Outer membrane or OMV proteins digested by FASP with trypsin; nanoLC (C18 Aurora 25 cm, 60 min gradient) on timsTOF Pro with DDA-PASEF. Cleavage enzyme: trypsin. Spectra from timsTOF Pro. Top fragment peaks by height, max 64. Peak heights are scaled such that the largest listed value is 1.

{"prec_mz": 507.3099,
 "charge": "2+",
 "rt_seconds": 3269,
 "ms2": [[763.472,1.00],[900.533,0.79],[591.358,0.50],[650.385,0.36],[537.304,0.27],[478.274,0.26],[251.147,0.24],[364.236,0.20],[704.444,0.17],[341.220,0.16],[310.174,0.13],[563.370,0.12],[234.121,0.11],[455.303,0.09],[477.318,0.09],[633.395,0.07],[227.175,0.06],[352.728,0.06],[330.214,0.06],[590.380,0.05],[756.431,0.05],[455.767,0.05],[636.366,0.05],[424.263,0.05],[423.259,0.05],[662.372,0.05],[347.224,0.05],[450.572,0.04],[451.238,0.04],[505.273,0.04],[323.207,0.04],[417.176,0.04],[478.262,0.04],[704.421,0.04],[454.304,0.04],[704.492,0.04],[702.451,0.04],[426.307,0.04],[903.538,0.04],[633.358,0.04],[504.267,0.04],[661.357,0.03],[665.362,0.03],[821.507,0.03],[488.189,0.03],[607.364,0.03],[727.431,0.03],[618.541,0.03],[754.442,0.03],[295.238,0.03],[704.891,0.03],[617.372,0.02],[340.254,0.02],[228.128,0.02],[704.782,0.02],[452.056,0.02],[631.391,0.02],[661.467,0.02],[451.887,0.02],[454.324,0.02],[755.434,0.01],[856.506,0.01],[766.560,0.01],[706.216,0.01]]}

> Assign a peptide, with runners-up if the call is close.
IHIINLYK
P(correct): 0.99
Not ruled out: none close

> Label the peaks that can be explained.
[(310.174, "y2+"), (423.259, "y3+"), (537.304, "y4+"), (650.385, "y5+"), (763.472, "y6+"), (900.533, "y7+"), (251.147, "b2+"), (364.236, "b3+"), (477.318, "b4+"), (591.358, "b5+"), (704.444, "b6+"), (352.728, "b6++"), (633.358, "y5-NH3+"), (563.370, "a5+"), (227.175, "int II"), (341.220, "int IIN"), (454.304, "int IINL"), (478.274, "int HIIN")]

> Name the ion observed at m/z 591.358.
m/z 591.358 corresponds to b5+, i.e. the first 5 residues (IHIIN), charge 1+.

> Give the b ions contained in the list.
b2, b3, b4, b5 and b6.

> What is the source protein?
Small ribosomal subunit protein uS2 (rpsB, A5FJG9), residues 39 to 46.